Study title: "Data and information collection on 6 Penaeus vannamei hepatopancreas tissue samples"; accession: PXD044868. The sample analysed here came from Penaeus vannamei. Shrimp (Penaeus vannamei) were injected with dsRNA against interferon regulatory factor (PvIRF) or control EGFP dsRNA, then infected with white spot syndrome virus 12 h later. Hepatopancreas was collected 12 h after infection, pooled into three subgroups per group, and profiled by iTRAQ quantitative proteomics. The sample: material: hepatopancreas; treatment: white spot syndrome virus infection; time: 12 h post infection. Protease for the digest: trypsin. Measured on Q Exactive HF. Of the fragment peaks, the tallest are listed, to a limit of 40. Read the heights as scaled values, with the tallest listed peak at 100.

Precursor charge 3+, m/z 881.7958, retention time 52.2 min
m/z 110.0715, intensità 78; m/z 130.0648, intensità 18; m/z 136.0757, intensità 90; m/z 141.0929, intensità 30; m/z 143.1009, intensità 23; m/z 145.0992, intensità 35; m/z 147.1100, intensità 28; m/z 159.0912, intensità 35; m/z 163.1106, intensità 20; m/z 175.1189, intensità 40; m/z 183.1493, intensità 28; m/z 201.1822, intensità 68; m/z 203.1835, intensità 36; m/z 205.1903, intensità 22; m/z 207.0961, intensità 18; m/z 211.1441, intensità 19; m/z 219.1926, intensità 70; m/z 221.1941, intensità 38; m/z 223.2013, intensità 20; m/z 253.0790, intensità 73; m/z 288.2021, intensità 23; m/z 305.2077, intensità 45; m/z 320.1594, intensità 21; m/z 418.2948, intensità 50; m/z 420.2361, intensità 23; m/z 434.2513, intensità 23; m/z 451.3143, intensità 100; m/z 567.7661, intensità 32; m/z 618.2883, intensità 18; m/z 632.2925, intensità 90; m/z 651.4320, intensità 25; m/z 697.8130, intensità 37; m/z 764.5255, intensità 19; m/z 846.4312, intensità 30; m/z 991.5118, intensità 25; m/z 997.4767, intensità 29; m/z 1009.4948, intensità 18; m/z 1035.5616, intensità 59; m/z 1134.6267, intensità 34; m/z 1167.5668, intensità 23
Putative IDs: {"[+304.2054]-ISQSSIDVIETGTYSNLNELR": "90%"}
Monoisotopic mass: 2642.3706 Da; Share of listed intensity explained: 22%; Backbone bonds with an ion: 5 of 20; Protein: Uncharacterized protein (C7M84_024192, A0A423U1P7); Protein's organism: Penaeus vannamei; Residues whose order the peaks leave open: S2-D7, I9-E19
Annotated peaks:
- y1, 175.1189
- y2, 288.2021
- b1, 418.2948
- b7, 1035.5616
- b8, 1134.6267
- y18-NH3^2, 997.4767
- immonium Y, 136.0757